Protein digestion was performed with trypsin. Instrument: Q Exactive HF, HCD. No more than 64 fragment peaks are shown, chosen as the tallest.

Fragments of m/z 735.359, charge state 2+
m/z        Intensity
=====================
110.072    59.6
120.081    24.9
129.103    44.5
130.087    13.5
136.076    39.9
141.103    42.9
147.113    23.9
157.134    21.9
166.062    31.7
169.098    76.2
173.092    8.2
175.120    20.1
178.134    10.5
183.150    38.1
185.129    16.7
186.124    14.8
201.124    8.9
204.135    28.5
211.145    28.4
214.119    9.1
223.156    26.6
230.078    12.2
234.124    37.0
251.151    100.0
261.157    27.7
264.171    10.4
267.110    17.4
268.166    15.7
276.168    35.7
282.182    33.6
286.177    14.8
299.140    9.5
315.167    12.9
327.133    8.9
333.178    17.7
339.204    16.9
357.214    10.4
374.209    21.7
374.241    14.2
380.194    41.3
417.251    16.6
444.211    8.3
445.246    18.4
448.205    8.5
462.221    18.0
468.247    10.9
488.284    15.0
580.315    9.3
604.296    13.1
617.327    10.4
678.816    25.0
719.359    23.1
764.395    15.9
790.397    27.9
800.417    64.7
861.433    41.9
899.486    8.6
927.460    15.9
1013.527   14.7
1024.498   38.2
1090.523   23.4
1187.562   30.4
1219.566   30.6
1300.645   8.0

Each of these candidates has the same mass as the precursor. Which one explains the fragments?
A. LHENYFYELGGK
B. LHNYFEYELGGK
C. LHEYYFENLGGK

Answer: C

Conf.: secure
Identified fragments: 251.15 [b2], 110.07 [immonium H], 129.10 [y1-H2O], 380.19 [b3], 136.08 [immonium Y], 1219.57 [y10], 204.14 [y2], 261.16 [y3], 223.16 [a2], 678.82 [y11++], 120.08 [immonium F], 147.11 [y1], 1090.52 [y9], 927.46 [y8], 764.40 [y7], 488.28 [y5], 186.12 [y2-H2O], 374.24 [y4], 130.09 [y1-NH3], 617.33 [y6], 357.21 [y4-NH3]